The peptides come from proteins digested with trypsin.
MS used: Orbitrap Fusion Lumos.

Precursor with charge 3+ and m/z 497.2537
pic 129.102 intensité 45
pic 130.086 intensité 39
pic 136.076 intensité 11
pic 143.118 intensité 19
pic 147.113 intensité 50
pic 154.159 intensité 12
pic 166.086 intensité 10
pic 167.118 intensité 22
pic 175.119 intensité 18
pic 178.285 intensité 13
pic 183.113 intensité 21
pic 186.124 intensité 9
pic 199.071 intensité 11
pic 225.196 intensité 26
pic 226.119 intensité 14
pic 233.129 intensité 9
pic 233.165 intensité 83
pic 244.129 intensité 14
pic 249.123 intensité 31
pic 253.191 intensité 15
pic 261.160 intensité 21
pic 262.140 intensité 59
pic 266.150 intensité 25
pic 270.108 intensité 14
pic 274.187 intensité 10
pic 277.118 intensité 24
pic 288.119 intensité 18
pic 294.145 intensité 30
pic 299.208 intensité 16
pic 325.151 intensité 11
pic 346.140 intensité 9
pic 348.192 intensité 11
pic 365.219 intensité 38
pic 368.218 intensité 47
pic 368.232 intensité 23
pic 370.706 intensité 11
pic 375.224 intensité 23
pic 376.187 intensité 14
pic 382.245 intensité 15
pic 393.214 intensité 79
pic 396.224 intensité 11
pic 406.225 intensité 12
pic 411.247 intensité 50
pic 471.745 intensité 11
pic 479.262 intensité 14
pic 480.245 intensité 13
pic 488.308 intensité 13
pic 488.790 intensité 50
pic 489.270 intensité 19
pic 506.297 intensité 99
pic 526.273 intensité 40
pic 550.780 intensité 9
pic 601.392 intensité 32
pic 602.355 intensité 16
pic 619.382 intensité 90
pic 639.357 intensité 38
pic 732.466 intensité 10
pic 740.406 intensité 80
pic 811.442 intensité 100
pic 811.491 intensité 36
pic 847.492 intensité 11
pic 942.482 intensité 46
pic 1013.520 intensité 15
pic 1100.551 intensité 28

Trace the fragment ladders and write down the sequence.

The precursor is at m/z 497.2537, its charge is 3+, and its neutral mass is 1488.739 Da.

y series (read from the C-terminus; start 19.018, water plus a proton):
y1 175.119: +156.101 = R
y2 274.187: +99.068 = V
y3 411.247: +137.060 = H
y4 526.273: +115.026 = D
y5 639.357: +113.084 = L/I
y6 740.406: +101.049 = T
y7 811.442: +71.036 = A
y8 942.482: +131.040 = M
y9 1013.520: +71.038 = A
y10 1100.551: +87.031 = S
End of the y ladder to MH+: 389.20 = a gap, not read here

Partial sequence: [gap 389.20]SAMATLDHVR. Read L as L or I.

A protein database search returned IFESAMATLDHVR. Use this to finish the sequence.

Gap 389.20 -> IFE (389.195)
Peptide mass: 1488.739 Da (calculated).

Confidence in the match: 0.99
Annotation: 175.12 -> y1 | 233.17 -> a2 | 261.16 -> b2 | 270.11 -> ESA-18 internal | 274.19 -> y2 | 288.12 -> ESA internal | 370.71 -> y6^2 | 406.23 -> y7^2 | 411.25 -> y3 | 471.75 -> y8^2 | 526.27 -> y4 | 550.78 -> y10^2 | 639.36 -> y5 | 740.41 -> y6 | 811.44 -> y7 | 942.48 -> y8 | 1013.52 -> y9 | 1100.55 -> y10